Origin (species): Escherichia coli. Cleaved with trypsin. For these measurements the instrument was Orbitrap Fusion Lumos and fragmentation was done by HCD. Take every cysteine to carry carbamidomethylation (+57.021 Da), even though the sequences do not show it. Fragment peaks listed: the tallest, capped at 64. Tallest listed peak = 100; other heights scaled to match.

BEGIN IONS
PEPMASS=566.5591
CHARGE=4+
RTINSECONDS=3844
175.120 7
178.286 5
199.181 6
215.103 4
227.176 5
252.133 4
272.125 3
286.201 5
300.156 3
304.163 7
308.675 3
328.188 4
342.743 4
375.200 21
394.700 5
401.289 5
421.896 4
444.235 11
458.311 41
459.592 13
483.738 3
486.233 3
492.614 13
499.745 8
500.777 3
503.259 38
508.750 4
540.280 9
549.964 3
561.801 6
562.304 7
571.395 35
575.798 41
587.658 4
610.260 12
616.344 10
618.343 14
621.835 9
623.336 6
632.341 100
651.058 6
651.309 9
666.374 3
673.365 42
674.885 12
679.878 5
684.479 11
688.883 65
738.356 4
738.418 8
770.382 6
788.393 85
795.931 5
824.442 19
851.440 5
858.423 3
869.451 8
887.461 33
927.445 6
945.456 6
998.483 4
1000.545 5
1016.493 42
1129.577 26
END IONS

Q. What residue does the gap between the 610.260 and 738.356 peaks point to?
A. The residue matching the gap of 128.096 is lysine (K), residue mass 128.095.

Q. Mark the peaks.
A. 175.120 (y1 +R); 304.163 (y2 +E); 375.200 (y3 +A); 503.259 (y4 +Q); 252.133 (y4++); 616.344 (y5 +L); 308.675 (y5++); 673.365 (y6 +G); 788.393 (y7 +D); 394.700 (y7++); 887.461 (y8 +V); 444.235 (y8++); 1000.545 (y9 +L); 500.777 (y9++); 610.260 (b6); 738.356 (b7 +K); 851.440 (b8 +L); 483.738 (b9++ +D); 540.280 (b10++ +L); 575.798 (b11++ +A); 632.341 (b12++ +L); 421.896 (b12+++); 688.883 (b13++ +L); 459.592 (b13+++); 738.418 (b14++ +V); 492.614 (b14+++); 795.931 (b15++ +D); 824.442 (b16++ +G); 549.964 (b16+++); 587.658 (b17+++ +L); 486.233 (y4-NH3); 770.382 (y7-H2O); 869.451 (y8-H2O); 623.336 (b12-H2O++); 679.878 (b13-H2O++); 562.304 (precursor-NH3++++); 199.181 (internal-LL-CO); 215.103 (internal-VD); 227.176 (internal-LL); 272.125 (internal-VDG); 300.156 (internal-DLA); 328.188 (internal-LVD)

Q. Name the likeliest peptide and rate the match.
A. HGTQGEKLDLALLVDGLQAER
Confidence: 99%
Probably co-isolated: KGELTVDDSAIIGIIR (3+), giving 401.289 (y3); 458.311 (y4); 571.395 (y5); 684.479 (y6); 858.423 (b8); 945.456 (b9); 1016.493 (b10); 1129.577 (b11)